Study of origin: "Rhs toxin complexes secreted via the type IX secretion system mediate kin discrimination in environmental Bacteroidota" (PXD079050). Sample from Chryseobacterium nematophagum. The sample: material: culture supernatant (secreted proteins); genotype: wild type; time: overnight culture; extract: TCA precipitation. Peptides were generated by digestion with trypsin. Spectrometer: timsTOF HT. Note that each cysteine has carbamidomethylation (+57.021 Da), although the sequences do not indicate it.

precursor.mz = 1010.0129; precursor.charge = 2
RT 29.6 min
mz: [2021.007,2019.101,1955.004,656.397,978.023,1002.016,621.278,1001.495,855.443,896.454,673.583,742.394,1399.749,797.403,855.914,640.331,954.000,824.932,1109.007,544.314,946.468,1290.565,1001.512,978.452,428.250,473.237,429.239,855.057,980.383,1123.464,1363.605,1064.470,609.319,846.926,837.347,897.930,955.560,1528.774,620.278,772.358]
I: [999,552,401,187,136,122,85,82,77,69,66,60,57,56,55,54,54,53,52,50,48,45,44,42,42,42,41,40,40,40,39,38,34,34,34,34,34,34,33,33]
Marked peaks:
473.237 y3 +YYK
620.278 y4 +M(ox)
1064.470 y8
1363.605 y11 +NGK
656.397 b6
955.560 b9 +NGK
1399.749 b13
772.358 y6-CH4SO
1528.774 b14-H2O
846.926 b15-NH3^2+
1001.495 precursor-NH3^2+
What it could be: {"KVTVDINGKVETDM(ox)YYK": "90%"}
Modified residues: oxidation on M14; Precursor error: +4.1 ppm; Matched intensity: 15%; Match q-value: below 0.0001; Source protein: DUF4403 family protein (D1632_02545, A0A3M7LI18); Observed mass: 2018.011 Da